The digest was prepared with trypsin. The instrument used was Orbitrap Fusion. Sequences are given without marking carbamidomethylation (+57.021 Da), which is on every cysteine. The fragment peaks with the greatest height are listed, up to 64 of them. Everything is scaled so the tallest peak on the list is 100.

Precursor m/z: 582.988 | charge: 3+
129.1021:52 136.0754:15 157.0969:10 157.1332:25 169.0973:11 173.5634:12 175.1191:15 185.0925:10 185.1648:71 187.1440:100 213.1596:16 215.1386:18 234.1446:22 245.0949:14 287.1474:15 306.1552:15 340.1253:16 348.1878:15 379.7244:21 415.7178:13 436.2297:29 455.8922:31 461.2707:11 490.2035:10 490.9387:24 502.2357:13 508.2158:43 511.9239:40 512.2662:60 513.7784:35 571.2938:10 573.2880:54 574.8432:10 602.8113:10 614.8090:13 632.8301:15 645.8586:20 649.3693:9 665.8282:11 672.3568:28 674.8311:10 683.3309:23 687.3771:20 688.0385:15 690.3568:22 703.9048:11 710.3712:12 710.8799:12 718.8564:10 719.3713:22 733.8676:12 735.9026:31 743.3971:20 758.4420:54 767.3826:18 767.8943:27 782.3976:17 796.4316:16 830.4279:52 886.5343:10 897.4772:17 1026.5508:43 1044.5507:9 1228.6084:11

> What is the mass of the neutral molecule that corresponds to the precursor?
The neutral mass is 1745.942 Da, from (m/z − 1.00728) × 3.

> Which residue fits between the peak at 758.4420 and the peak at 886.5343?
Spacing 128.0923 -> lysine (K), residue mass 128.0950.

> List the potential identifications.
* IVPM(+15.99)GTVM(+15.99)KPSIINSK: very strong, 99%

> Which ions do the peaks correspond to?
129.1021 → y1-H2O+
185.1648 → a2+
213.1596 → b2+
234.1446 → y2+
348.1878 → y3+
379.7244 → y7++
461.2707 → y4+
502.2357 → internal PM(+15.99)GTV
512.2662 → y14+++
645.8586 → y12++
687.3771 → y13-CH4SO++
710.3712 → y13-H2O++
719.3713 → y13++
735.9026 → y14-CH4SO++
758.4420 → y7+
767.8943 → y14++
886.5343 → y8+